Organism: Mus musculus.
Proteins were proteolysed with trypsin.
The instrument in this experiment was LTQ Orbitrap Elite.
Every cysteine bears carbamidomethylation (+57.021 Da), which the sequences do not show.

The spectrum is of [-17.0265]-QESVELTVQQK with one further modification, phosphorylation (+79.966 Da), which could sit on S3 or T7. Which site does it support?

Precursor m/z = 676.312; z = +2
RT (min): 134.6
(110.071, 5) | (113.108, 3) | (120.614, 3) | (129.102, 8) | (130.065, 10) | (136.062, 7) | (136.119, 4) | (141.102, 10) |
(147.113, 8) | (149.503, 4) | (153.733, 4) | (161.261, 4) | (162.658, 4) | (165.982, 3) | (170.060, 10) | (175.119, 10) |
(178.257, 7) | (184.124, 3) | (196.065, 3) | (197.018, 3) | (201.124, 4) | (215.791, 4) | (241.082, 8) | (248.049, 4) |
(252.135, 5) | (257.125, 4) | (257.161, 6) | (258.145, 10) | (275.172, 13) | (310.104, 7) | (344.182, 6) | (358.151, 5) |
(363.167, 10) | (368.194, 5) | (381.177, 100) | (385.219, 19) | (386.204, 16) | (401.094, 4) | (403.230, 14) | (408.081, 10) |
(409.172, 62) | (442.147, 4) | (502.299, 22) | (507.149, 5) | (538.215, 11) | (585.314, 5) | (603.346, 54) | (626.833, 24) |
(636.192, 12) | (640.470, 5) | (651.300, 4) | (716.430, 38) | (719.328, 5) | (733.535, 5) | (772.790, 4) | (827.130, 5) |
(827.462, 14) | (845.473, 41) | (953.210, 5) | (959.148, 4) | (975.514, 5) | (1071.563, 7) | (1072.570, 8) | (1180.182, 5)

It is on S3, making the peptide [-17.0265]-QES[+79.9663]VELTVQQK. On the basis of y5 at 603.346, y6 at 716.430 and y7 at 845.473, the site that fits is S3, not T7.

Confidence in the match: secure
Identified fragments:
m/z 129.102: y1-H2O
m/z 147.113: y1
m/z 201.124: TV internal
m/z 241.082: b2
m/z 257.125: QQ internal
m/z 257.161: y2-H2O
m/z 258.145: y2-NH3
m/z 275.172: y2
m/z 310.104: b3-H3PO4
m/z 344.182: ELT internal
m/z 385.219: y3-H2O
m/z 386.204: y3-NH3
m/z 403.230: y3
m/z 408.081: b3
m/z 409.172: b4-H3PO4
m/z 502.299: y4
m/z 507.149: b4
m/z 538.215: b5-H3PO4
m/z 603.346: y5
m/z 636.192: b5
m/z 651.300: b6-H3PO4
m/z 716.430: y6
m/z 827.462: y7-H2O
m/z 845.473: y7